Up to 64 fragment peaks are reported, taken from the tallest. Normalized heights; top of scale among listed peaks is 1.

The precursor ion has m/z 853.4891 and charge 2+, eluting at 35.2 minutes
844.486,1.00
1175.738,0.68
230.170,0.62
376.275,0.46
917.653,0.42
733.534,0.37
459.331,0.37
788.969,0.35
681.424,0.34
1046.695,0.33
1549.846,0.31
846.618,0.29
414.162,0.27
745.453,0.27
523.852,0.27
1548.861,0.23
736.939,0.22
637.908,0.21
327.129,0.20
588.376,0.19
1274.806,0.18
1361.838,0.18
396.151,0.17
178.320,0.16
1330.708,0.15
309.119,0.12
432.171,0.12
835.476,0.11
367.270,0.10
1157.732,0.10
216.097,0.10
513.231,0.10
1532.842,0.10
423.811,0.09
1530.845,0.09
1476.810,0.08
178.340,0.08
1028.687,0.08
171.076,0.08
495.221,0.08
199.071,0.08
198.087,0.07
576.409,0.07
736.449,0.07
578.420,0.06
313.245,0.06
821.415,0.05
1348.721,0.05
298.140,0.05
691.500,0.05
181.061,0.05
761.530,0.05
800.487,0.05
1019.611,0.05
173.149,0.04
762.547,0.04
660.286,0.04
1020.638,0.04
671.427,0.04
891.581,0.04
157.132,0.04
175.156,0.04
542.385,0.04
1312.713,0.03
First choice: ESQSVEEALK[TMT6plex]K[TMT6plex]
Match confidence: secure
Modified residues: a TMT 6/10/11-plex tag on K10 and a TMT 6/10/11-plex tag on K11
Formula: C68[13C]8H130N16[15N]2O25
Monoisotopic mass: 1704.9664 Da
Intensity explained: 72%
Bonds covered: 10 of 10
Source protein: GMP synthase [glutamine-hydrolyzing] (GMPS, P49915)
Measured neutral mass: 1704.964 Da
Order not shown by the fragments: none
Explained peaks:
198.09: internal-SQ-H2O
199.07: b2-H2O
216.10: internal-SQ
230.17: intact tag
327.13: b3-H2O
376.28: y1
414.16: b4-H2O
432.17: b4
513.23: b5-H2O
523.85: y5^2
542.39: internal-ALK[TMT6plex]
588.38: y6^2
637.91: y7^2
660.29: b6
671.43: internal-EALK[TMT6plex]
681.42: y8^2
733.53: y2
736.45: y9-H2O^2
736.94: y9-NH3^2
745.45: y9^2
788.97: y10^2
844.49: precursor-H2O^2
846.62: y3
917.65: y4
1028.69: y5-H2O
1046.70: y5
1157.73: y6-H2O
1175.74: y6
1274.81: y7
1330.71: b10
1361.84: y8

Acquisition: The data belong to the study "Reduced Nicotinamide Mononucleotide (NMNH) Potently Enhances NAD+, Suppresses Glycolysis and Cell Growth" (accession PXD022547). The sample was prepared from Homo sapiens. Sample details: material: cultured cells. Proteins were proteolysed with trypsin. For these measurements the instrument was Orbitrap Fusion Lumos and fragmentation was done by HCD.